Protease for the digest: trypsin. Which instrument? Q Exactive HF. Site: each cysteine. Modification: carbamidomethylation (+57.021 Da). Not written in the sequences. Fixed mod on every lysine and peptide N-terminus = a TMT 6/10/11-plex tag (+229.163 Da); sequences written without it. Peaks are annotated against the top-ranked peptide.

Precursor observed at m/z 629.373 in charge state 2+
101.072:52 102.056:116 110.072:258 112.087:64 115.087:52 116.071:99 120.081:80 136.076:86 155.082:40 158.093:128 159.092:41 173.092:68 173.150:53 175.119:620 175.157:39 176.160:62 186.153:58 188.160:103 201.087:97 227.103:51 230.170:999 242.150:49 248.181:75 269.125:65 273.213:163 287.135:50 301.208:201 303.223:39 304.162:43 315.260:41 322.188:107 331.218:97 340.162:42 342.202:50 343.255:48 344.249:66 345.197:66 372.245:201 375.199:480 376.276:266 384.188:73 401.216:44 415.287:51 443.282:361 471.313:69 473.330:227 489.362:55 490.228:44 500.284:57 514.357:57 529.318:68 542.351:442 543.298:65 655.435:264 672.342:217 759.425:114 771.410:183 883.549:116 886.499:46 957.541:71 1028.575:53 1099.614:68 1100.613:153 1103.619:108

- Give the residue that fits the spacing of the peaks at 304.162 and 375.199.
  Delta = 71.037; match: alanine (A) (residue mass 71.037).

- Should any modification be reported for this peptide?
  No.

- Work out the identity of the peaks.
  175.12 (y1 +R); 304.16 (y2 +E); 375.20 (y3 +A); 490.23 (y4 +D); 886.50 (y8); 957.54 (y9 +A); 301.21 (b1 +A); 372.25 (b2 +A); 443.28 (b3 +A); 542.35 (b4 +V); 655.44 (b5 +L); 883.55 (b7 +LD); 158.09 (y1-17); 287.14 (y2-17); 273.21 (a1); 344.25 (a2); 415.29 (a3); 514.36 (a4); 173.09 (internal AE-28); 201.09 (internal AE); 242.15 (internal AAV); 342.20 (internal LLD); 102.06 (imm(E)); 112.09 (imm(R-17)); 230.17 (intact tag)

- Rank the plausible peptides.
  AAAVLLDAER (confidence 99%)

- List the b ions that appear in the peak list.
  b1, b2, b3, b4, b5 and b7.

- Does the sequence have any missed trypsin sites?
  There are none.

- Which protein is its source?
  Cartilage intermediate layer protein 2 (Cilp2, D3Z7H8), residues 558 to 567.

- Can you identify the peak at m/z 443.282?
  m/z 443.282 represents b3, namely the first 3 residues (AAA), charge 1+.